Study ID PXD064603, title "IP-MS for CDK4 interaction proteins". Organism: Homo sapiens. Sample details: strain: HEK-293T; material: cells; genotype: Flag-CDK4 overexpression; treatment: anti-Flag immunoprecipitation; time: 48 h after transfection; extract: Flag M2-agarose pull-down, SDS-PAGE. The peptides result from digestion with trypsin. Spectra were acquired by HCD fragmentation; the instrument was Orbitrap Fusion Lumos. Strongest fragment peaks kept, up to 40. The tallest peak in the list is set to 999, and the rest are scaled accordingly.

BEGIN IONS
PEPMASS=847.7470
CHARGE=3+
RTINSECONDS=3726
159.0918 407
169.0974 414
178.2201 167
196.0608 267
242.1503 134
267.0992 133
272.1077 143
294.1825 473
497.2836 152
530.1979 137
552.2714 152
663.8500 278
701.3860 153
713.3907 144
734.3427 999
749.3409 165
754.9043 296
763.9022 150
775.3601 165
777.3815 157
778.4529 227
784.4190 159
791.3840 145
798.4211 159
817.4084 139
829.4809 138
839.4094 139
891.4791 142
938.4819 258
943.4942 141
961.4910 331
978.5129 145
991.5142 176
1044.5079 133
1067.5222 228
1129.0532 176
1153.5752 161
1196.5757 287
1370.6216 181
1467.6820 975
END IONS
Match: VADGMVFGALLPC(+71.04)EEC(+57.02)SGQLVFK
How sure: 40%
Ions assigned: 242.1503 (internal-QL), 272.1077 (internal-PC(+71.04)), 294.1825 (y2), 530.1979 (internal-PC(+71.04)EE), 734.3427 (y12(2+)), 778.4529 (y7), 938.4819 (y8), 961.4910 (b10), 1067.5222 (y9), 1196.5757 (y10), 1370.6216 (y11), 1467.6820 (y12)